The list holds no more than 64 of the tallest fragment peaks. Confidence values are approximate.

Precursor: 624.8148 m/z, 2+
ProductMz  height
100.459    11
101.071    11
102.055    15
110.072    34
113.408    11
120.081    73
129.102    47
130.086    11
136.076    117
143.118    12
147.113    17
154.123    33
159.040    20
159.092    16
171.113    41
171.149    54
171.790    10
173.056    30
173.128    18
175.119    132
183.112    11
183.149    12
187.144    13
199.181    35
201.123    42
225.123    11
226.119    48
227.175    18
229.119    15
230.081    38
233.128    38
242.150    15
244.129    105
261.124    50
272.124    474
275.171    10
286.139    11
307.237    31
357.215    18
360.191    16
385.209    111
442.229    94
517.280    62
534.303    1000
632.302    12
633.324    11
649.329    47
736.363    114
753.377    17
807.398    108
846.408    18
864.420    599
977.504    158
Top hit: (carb)-DILGASDPYVR
Certainty: fairly high
PTMs: carbamylation on the N-terminus
Elemental formula: C54H85N15O19
Monoisotopic mass: 1247.6146 Da
Precursor error: +0.3 ppm
Share of listed intensity explained: 84%
Bonds covered: 8 of 10
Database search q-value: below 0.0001
Species: Mus musculus
Stretches of unproven order: P8-V10
Matched peaks: 136.076 [imm. Y] | 143.118 [internal LG-CO] | 159.040 [b1] | 171.113 [internal LG] | 175.119 [y1] | 199.181 [internal IL-CO] | 227.175 [internal IL] | 233.128 [internal PY-CO] | 242.150 [internal LGA] | 244.129 [a2] | 261.124 [internal PY] | 272.124 [b2] | 357.215 [a3] | 360.191 [internal PYV] | 385.209 [b3] | 442.229 [b4] | 517.280 [y4-NH3] | 534.303 [y4] | 632.302 [y5-NH3] | 649.329 [y5] | 736.363 [y6] | 807.398 [y7] | 846.408 [y8-H2O] | 864.420 [y8] | 977.504 [y9]

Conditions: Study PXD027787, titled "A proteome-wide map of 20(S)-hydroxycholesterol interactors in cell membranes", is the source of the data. The analysed material came from Mus musculus. Sample details: strain: NIH3T3; material: cell lysate; extract: biotinylated 20(S)-hydroxycholesterol probe pulldown. The digesting enzyme was trypsin. The experiment used HCD for fragmentation.